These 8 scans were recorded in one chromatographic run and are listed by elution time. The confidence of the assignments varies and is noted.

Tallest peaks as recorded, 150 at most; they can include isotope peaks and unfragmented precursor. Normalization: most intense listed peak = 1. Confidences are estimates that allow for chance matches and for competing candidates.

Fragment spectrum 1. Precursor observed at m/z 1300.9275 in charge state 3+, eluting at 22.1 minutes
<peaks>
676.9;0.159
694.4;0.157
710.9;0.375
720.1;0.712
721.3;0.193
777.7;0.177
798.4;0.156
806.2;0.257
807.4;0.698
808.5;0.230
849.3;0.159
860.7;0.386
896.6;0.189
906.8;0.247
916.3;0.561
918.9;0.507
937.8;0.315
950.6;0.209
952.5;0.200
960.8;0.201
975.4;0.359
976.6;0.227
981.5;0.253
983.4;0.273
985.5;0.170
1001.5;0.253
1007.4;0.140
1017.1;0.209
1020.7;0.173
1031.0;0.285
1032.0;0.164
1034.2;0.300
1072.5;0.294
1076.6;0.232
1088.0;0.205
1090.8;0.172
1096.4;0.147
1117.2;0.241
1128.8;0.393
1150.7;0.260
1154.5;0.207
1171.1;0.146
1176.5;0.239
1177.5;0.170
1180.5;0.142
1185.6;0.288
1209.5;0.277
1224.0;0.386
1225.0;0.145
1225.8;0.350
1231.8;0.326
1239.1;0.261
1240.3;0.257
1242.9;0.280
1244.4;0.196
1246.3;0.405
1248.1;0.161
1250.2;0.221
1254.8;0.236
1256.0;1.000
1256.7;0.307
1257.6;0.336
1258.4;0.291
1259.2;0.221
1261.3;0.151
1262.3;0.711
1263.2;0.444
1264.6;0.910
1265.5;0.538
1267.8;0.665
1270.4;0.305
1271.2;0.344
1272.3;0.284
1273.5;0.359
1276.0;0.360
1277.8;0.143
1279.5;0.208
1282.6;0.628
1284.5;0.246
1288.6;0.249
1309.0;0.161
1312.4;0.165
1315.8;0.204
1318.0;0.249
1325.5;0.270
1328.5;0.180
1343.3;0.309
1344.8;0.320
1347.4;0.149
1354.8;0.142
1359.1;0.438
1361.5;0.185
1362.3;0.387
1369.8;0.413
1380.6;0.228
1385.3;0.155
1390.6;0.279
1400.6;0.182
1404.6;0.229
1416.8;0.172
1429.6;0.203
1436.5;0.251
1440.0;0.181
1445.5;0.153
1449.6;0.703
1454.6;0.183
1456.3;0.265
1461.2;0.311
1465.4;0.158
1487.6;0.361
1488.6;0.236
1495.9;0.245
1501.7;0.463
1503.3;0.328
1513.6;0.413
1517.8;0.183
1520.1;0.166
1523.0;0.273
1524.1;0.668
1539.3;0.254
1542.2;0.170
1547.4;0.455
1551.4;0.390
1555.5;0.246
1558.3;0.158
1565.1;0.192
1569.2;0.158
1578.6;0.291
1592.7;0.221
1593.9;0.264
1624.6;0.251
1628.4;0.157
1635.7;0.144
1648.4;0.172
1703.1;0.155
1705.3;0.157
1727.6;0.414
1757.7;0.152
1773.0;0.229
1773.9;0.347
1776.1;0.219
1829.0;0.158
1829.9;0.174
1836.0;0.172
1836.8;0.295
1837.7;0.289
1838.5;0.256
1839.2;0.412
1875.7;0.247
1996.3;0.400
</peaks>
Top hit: no peptide assigned
Neutral mass: 3899.761 Da

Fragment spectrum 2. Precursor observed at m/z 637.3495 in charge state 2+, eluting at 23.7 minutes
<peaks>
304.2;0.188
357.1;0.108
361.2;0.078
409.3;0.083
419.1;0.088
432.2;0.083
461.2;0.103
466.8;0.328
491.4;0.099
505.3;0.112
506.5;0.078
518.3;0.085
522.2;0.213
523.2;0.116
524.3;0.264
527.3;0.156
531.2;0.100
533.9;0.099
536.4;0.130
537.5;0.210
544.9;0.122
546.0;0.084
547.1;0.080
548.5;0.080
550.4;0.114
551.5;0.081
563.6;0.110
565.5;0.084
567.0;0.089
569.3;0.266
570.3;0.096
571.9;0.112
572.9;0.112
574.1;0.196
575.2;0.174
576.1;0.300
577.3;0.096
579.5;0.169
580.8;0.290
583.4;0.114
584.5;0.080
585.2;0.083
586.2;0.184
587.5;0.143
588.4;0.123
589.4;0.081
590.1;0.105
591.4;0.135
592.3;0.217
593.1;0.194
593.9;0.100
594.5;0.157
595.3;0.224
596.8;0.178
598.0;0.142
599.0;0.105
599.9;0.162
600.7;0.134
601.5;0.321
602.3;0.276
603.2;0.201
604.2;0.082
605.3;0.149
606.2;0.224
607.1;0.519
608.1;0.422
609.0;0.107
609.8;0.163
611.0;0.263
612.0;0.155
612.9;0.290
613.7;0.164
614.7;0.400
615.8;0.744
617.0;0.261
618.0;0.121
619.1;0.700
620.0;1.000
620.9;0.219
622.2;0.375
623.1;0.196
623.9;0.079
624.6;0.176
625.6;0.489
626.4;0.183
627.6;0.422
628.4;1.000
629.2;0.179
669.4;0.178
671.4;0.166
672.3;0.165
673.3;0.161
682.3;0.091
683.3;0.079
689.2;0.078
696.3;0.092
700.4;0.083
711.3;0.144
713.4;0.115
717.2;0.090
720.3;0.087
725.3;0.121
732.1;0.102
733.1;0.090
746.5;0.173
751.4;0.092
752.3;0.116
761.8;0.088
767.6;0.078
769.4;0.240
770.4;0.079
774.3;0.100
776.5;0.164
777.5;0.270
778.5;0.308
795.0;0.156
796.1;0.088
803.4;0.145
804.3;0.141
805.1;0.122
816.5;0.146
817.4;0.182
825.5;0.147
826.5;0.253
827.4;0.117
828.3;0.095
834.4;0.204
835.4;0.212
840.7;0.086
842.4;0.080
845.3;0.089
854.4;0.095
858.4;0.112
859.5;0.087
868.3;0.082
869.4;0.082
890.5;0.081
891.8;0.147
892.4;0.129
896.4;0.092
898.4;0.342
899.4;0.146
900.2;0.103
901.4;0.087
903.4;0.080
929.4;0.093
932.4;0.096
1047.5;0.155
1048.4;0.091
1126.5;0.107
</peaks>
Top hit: LLDYSLHKER
Estimated confidence: 90%
Other possibilities: none
Formula: C57H92N16O17 | Precursor error: +1.4 ppm | Intensity explained: 12% | From protein: Protein canopy homolog 3 (Cnpy3, Q9DAU1) | Neutral mass: 1272.684 Da
Matched peaks: y2 (304.2); y3 (432.2); y7^2 (466.8); b4 (505.3); y4 (569.3); y4 iso1 (570.3); b5 (592.3); precursor-H2O^2 (628.4); y5 (682.3); y6 (769.4); y6 iso1 (770.4); b7 (842.4); y7 (932.4); y8 (1047.5); y8 iso1 (1048.4)

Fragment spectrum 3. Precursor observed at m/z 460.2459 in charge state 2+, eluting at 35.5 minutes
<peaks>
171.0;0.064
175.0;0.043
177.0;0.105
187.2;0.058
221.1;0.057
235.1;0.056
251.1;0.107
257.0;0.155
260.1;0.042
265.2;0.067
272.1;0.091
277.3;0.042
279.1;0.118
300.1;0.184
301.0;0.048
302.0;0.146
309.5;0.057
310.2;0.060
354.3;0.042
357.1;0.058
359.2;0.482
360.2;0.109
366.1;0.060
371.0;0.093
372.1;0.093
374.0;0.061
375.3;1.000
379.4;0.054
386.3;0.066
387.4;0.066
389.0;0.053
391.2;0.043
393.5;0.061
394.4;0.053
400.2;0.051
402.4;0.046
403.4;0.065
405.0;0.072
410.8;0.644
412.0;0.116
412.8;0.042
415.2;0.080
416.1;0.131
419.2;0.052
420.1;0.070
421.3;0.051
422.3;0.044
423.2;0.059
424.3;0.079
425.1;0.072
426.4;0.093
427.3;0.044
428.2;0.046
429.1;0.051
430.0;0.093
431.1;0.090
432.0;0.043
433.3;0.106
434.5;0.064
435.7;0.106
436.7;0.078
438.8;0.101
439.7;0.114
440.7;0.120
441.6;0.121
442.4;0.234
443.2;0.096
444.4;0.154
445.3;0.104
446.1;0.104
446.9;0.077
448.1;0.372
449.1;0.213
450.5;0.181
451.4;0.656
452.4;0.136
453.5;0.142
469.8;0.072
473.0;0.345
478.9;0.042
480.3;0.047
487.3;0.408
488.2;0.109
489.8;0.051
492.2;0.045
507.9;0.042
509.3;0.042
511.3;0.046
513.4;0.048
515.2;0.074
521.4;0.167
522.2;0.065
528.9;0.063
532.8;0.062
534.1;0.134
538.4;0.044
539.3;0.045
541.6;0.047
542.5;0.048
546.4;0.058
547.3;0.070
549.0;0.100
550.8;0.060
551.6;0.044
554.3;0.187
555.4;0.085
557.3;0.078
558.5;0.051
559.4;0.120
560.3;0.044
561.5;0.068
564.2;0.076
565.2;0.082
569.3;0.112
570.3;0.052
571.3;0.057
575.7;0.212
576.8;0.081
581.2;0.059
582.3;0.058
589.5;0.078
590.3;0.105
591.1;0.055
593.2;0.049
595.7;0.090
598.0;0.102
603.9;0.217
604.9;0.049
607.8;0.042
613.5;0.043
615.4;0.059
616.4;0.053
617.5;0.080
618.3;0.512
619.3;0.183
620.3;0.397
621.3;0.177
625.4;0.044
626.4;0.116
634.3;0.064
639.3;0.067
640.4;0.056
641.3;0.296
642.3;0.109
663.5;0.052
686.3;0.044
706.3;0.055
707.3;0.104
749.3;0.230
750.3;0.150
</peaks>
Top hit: unidentified
Neutral mass: 918.477 Da

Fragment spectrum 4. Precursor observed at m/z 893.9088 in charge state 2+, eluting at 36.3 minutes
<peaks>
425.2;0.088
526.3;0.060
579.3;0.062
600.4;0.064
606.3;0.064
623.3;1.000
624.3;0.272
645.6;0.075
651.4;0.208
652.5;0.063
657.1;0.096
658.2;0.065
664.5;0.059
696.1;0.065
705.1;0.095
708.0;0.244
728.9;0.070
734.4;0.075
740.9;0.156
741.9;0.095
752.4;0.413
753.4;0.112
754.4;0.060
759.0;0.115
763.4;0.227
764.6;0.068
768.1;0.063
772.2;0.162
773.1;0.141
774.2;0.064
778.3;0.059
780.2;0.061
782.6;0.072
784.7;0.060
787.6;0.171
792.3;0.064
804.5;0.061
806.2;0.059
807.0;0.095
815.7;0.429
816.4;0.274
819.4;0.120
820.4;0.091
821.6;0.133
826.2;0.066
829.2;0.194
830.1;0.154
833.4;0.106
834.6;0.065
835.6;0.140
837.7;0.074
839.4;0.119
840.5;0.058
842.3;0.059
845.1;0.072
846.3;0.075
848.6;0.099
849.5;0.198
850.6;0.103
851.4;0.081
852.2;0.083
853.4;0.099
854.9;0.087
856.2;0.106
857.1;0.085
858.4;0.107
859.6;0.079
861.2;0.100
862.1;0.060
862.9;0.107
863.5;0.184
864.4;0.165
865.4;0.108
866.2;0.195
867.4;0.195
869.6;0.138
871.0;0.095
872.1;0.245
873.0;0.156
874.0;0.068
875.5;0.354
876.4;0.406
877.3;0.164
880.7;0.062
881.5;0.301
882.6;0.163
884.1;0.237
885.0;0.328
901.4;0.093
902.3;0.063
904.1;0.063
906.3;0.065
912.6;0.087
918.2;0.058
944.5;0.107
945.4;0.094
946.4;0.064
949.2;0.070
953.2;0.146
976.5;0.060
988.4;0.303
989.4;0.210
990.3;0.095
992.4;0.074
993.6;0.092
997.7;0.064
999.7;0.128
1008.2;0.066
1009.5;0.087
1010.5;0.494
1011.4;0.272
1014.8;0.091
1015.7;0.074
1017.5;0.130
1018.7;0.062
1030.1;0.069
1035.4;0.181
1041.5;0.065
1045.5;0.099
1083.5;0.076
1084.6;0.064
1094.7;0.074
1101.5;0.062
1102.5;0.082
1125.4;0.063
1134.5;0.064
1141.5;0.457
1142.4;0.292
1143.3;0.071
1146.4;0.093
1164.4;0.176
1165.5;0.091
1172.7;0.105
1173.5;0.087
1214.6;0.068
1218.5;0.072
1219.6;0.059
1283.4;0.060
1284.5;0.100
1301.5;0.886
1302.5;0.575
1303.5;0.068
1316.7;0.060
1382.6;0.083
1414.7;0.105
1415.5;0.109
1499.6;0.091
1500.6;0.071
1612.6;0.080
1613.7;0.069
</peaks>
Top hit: GVSEIC(cam)MEEEPTHLR
Estimated confidence: 99%
Other possibilities: none
Formula: C73H119N21O27S2 | Precursor error: +0.3 ppm | Intensity explained: 40% | From protein: Phospholipid-transporting ATPase ABCA1 (Abca1, P41233) | Neutral mass: 1785.803 Da
Matched peaks: y3 (425.2); y4 (526.3); y5-NH3 (606.3); y5 (623.3); y5 iso1 (624.3); y10^2 (651.4); y11^2 (708.0); y6-H2O (734.4); y6 (752.4); y6 iso1 (753.4); b14^2 or y13-H2O^2 (807.0); y13^2 (815.7); y7 (881.5); y7 iso1 (882.6); precursor-H2O^2 (885.0); b8 (906.3); y8-H2O (992.4); y8 (1010.5); y8 iso1 (1011.4); b9 (1035.4); y9 (1141.5); y9 iso1 (1142.4); b10-H2O (1146.4); b10 (1164.4); b10 iso1 (1165.5); y10-NH3 (1284.5); y10 (1301.5); y10 iso1 (1302.5); y11 (1414.7); y11 iso1 (1415.5); b13 (1499.6); b13 iso1 (1500.6); b14 (1612.6)

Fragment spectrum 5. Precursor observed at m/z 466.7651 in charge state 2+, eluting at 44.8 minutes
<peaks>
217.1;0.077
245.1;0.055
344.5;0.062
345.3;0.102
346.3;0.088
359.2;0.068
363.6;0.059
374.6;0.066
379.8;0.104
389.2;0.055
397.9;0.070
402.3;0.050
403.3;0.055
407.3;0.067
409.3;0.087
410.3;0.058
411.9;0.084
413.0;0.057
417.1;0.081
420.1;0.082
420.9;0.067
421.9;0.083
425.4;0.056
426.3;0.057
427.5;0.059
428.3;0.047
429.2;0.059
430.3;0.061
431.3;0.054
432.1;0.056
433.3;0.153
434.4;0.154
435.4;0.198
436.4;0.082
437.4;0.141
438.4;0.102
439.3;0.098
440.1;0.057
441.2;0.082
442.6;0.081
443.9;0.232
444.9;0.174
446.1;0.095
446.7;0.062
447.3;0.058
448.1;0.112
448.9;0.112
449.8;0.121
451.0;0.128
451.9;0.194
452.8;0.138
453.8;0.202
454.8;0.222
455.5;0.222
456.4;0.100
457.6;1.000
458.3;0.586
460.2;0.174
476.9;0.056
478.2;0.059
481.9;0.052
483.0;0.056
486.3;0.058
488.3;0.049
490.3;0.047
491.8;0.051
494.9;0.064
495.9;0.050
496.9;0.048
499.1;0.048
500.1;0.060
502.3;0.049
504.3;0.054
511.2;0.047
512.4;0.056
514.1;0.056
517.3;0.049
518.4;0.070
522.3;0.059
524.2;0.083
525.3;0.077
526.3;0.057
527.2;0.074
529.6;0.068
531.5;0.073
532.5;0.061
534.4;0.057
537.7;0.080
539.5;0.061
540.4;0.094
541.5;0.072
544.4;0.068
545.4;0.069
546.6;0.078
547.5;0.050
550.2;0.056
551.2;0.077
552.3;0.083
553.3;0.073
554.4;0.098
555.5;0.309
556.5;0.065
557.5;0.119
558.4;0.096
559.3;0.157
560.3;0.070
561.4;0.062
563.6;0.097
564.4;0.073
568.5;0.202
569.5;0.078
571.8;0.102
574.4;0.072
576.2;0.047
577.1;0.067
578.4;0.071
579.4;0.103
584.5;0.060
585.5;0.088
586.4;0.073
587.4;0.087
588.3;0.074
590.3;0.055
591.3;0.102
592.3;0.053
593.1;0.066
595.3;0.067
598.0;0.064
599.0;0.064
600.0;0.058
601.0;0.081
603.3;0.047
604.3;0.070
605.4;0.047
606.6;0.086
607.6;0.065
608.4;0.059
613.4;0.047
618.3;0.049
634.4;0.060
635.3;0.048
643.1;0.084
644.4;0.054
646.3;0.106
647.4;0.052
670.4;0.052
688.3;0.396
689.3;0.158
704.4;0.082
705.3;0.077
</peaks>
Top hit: LMTEILGR
Estimated confidence: 40%
Other possibilities: none
Neutral mass: 931.516 Da
Matched peaks: b2 (245.1); y3 (345.3); precursor-H2O^2 (457.6); y5 (587.4); y6 (688.3); y6 iso1 (689.3)

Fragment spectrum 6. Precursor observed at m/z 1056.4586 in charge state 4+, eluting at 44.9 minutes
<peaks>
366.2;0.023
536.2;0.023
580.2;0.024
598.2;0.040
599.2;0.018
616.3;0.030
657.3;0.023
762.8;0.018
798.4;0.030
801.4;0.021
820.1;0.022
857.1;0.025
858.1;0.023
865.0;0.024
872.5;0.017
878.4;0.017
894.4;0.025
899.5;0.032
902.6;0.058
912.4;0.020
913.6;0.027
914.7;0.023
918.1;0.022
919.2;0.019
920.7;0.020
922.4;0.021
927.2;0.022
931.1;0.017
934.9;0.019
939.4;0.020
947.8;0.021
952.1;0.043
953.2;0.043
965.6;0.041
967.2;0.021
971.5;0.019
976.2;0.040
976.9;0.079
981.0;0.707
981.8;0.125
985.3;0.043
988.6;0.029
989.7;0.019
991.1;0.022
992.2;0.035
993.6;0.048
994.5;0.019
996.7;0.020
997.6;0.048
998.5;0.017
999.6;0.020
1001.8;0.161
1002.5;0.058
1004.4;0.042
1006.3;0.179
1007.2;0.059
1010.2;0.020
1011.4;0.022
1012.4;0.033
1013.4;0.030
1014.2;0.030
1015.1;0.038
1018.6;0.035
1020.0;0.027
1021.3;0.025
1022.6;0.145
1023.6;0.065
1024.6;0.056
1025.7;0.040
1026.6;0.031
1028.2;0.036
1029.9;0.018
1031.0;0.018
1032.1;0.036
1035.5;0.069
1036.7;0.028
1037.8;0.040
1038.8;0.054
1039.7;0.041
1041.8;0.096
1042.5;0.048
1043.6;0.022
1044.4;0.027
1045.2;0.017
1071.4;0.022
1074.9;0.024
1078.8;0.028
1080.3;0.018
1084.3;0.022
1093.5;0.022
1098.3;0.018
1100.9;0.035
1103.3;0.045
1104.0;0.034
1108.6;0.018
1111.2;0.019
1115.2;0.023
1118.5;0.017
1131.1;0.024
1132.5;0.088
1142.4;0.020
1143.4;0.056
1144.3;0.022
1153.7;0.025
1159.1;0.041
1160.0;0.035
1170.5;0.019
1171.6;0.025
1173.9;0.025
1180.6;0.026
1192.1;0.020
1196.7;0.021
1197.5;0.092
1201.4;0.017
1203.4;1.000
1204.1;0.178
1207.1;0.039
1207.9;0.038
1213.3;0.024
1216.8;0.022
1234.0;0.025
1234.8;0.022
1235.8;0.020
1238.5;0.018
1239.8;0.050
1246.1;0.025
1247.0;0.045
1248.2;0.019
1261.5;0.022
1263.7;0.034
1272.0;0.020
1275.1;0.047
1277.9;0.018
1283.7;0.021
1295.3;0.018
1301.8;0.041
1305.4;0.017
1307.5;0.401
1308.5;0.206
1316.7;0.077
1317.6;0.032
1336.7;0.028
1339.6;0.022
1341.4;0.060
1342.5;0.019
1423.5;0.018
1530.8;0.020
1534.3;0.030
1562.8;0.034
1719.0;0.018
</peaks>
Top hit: no reliable match
Neutral mass: 4221.805 Da

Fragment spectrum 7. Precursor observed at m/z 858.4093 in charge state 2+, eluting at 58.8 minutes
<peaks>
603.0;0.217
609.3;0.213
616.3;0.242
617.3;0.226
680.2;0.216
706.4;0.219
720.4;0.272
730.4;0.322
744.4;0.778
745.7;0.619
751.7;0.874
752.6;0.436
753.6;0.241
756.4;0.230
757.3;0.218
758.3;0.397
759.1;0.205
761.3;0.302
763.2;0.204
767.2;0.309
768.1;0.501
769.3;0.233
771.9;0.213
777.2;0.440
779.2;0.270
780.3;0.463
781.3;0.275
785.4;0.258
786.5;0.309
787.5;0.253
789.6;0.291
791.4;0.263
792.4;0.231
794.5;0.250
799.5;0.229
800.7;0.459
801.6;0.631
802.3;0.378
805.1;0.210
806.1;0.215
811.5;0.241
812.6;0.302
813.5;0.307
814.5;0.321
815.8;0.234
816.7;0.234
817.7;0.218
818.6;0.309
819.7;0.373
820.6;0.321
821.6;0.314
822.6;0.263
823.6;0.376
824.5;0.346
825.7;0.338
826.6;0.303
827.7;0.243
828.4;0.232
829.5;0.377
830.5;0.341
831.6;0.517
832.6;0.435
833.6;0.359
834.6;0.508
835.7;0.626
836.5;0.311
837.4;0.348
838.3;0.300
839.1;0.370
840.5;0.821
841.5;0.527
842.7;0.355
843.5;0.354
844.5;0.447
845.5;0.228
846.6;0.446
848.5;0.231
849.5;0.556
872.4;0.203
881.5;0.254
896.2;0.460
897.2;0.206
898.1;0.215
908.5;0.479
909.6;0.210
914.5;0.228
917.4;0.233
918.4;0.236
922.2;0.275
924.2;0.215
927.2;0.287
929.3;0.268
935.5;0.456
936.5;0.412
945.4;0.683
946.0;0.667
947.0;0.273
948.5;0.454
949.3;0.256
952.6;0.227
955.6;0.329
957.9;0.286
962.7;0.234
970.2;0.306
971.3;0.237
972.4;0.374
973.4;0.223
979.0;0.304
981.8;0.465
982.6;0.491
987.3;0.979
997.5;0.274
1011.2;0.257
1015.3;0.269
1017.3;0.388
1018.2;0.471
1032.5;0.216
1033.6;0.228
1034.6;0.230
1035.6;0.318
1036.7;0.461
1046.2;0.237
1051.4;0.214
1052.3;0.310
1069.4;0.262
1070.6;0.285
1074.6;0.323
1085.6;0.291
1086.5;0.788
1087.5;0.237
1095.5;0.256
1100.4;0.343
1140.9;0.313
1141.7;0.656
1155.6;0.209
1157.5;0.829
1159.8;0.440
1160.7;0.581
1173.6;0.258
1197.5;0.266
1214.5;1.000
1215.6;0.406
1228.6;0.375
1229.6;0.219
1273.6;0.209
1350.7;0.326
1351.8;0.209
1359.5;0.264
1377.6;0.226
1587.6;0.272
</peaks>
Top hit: unidentified
Neutral mass: 1714.804 Da

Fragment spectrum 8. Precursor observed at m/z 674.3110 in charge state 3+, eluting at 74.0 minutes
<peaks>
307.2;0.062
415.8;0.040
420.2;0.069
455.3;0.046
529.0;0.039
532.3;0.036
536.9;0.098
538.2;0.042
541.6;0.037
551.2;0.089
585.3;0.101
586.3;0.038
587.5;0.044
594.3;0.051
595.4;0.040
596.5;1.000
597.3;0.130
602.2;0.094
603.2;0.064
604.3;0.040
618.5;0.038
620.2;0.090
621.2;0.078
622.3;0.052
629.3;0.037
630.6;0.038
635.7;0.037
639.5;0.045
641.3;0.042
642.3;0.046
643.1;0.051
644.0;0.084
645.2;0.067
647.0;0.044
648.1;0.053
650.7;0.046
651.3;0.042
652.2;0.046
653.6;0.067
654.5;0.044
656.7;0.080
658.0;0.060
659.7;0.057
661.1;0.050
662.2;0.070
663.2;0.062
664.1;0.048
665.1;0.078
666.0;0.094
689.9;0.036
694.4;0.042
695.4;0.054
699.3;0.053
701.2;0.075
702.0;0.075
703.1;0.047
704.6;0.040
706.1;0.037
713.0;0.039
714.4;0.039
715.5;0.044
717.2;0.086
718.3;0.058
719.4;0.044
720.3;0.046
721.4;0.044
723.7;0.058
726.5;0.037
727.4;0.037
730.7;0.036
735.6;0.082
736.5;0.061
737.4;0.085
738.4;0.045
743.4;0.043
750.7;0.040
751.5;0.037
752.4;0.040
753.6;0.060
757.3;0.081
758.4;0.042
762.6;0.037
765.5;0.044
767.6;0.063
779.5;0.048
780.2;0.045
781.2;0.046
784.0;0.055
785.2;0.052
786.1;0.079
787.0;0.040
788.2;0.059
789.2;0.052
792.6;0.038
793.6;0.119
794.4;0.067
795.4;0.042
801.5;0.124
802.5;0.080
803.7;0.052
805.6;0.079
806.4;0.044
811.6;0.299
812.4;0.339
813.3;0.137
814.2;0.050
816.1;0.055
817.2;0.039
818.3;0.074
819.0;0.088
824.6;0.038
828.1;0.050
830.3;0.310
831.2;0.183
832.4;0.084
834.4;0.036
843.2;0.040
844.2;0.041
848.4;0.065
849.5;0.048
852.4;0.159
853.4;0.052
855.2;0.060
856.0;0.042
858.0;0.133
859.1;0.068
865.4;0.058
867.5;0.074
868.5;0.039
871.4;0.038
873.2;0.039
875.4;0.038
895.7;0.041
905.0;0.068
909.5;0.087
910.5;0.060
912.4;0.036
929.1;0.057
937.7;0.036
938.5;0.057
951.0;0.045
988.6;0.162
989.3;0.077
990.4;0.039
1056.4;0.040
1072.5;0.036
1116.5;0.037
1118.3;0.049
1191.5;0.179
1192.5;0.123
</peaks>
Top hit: C(cam)TAEGTPLPEIDWMIC(cam)K
Estimated confidence: 99%
Other possibilities: none
Formula: C87H137N21O28S3 | Precursor error: +0.4 ppm | Intensity explained: 33% | From protein: Platelet-derived growth factor receptor alpha (Pdgfra, P26618) | Neutral mass: 2019.911 Da
Matched peaks: y2 (307.2); y3 (420.2); y4 (551.2); b11^2 (585.3); y9^2 (596.5); b6-H2O (602.2); b6 (620.2); b7 (717.2); b13^2 (735.6); y5 (737.4); y5 iso1 (738.4); b14^2 (801.5); b8-H2O (812.4); b8-H2O iso1 (813.3); b8 (830.3); b8 iso1 (831.2); y6 (852.4); y6 iso1 (853.4); b15^2 (858.0); b10 (1056.4); y9 (1191.5); y9 iso1 (1192.5)

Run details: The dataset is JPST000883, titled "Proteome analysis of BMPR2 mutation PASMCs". The sample was prepared from Mus musculus. Experimental condition: material: pulmonary artery smooth muscle cells; genotype: BMPR2 mutant, PERK conditional knockout; treatment: hypoxia. Protease: trypsin. The instrument used was Orbitrap Fusion ETD. MS2 resolution: low (0.5 m/z tolerance).